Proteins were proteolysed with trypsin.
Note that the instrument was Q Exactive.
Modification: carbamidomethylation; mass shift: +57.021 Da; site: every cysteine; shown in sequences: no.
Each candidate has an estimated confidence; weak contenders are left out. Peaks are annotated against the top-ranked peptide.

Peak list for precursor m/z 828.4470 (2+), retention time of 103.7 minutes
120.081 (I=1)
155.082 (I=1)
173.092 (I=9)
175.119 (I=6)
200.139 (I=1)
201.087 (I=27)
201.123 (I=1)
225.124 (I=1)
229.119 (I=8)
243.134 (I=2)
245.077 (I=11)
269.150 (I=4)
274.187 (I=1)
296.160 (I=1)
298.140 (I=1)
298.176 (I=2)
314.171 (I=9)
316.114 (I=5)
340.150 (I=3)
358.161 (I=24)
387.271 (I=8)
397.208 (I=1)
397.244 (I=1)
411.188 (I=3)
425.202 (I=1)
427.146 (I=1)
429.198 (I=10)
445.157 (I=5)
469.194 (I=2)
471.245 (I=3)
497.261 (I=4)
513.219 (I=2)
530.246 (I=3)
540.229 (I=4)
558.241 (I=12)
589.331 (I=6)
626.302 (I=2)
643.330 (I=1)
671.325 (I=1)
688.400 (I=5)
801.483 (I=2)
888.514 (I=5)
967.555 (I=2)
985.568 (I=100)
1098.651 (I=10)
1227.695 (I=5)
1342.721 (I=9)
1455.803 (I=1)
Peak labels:
173.092,a2
175.119,y1
201.087,b2
201.123,SL internal
225.124,EI-H2O internal
229.119,ID internal
243.134,EI internal
245.077,DE internal
274.187,y2
296.160,b3-H2O
298.176,LPS internal
314.171,b3
340.150,EID-H2O internal
358.161,EID internal
387.271,y3
397.244,PSLV internal
411.188,b4-H2O
429.198,b4
471.245,IDEL internal
530.246,a5
540.229,b5-H2O
558.241,b5
589.331,y5
643.330,a6
671.325,b6
688.400,y6
801.483,y7
888.514,y8
967.555,y9-H2O
985.568,y9
1098.651,y10
1227.695,y11
1342.721,y12
1455.803,y13
Best candidate: AEIDELPSLVSDLVR
Confidence in the match: 0.99
Elemental formula: C72H122N18O26
Monoisotopic mass: 1654.8778 Da
Precursor mass error: +1.0 ppm
Share of listed intensity explained: 90%
Bonds covered: 12 of 14
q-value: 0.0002
Precursor neutral mass: 1654.879 Da